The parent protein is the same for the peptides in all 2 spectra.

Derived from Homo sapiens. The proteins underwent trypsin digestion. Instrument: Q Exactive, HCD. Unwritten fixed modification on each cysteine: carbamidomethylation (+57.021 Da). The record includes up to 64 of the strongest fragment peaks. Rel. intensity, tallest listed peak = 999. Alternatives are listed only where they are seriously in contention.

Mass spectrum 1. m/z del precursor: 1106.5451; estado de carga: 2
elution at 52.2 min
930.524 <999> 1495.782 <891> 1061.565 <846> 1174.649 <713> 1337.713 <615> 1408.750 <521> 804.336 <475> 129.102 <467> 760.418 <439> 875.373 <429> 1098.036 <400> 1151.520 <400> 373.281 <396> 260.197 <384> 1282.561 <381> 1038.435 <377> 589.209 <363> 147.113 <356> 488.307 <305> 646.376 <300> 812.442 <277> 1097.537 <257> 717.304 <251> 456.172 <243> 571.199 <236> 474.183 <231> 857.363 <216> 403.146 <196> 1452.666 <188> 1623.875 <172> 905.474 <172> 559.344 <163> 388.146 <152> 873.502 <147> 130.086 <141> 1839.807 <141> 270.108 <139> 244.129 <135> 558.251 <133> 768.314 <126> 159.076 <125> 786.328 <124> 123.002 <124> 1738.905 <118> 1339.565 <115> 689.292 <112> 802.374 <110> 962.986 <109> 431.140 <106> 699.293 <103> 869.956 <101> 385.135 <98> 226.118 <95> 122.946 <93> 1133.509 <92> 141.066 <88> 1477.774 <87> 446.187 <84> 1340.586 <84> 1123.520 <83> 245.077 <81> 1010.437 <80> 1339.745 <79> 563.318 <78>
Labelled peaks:
- y1-18, 129.102
- y1-17, 130.086
- b2-18, 141.066
- y1, 147.113
- b2, 159.076
- internal DK, 244.129
- internal ED, 245.077
- y2, 260.197
- b3-18, 270.108
- y3, 373.281
- b4-18, 385.135
- internal NSAD, 388.146
- b4, 403.146
- internal EDAD, 431.140
- a5, 446.187
- b5-18, 456.172
- b5, 474.183
- y4, 488.307
- y5, 559.344
- b6-18, 571.199
- b6, 589.209
- y6, 646.376
- b7-18, 699.293
- b7, 717.304
- y7, 760.418
- b8-18, 786.328
- b8, 804.336
- y15^2, 812.442
- b9-18, 857.363
- y16^2, 869.956
- y8, 873.502
- b9, 875.373
- y17^2, 905.474
- y9, 930.524
- y18^2, 962.986
- a10, 1010.437
- b10, 1038.435
- y10, 1061.565
- parent-18^2, 1097.537
- parent-17^2, 1098.036
- a11, 1123.520
- b11-18, 1133.509
- b11, 1151.520
- y11, 1174.649
- b12, 1282.561
- y12, 1337.713
- y13, 1408.750
- b14, 1452.666
- y14-18, 1477.774
- y14, 1495.782
- y15, 1623.875
- y16, 1738.905
- b18, 1839.807
Putative peptide: GTEDADKSAYLMGLNSADLLK
Estimated confidence: 99%
Next best: none close

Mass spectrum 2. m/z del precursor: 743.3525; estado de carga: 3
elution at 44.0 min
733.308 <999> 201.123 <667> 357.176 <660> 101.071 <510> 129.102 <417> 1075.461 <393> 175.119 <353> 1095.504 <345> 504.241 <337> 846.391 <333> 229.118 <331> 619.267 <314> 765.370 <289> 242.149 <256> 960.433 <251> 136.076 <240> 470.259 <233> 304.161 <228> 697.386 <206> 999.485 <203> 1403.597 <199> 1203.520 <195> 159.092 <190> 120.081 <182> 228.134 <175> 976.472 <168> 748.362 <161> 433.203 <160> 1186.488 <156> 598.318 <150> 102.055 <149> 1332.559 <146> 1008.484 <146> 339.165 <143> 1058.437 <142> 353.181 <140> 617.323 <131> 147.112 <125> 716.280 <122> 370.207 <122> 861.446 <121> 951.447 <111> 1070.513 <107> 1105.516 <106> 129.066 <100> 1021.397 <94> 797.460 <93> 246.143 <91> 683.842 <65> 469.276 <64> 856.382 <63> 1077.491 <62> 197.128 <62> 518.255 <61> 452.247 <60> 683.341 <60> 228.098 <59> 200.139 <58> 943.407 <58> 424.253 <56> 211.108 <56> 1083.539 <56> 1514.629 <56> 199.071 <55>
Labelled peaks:
- imm(Q), 101.071
- imm(E), 102.055
- y1, 175.119
- internal QV-28, 200.139
- a2, 201.123
- b2-18, 211.108
- internal QV, 228.134
- b2, 229.118
- internal LQ, 242.149
- y2, 304.161
- b3-18, 339.165
- b3, 357.176
- internal QLQ, 370.207
- y3, 433.203
- b4-18, 452.247
- internal QLQV, 469.276
- b4, 470.259
- y4, 504.241
- b5, 598.318
- y5, 619.267
- b6, 697.386
- y6-17, 716.280
- y6, 733.308
- y7, 846.391
- y8-17, 943.407
- y8, 960.433
- y9-17, 1058.437
- y9, 1075.461
- y10-17, 1186.488
- y10, 1203.520
- y11, 1332.559
- y12, 1403.597
- y13-17, 1514.629
Putative peptide: DLQLQVQAEQDNLNDAEER
Estimated confidence: 99%
Next best: none close

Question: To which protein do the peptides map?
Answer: Myosin-6 (MYH6, P13533).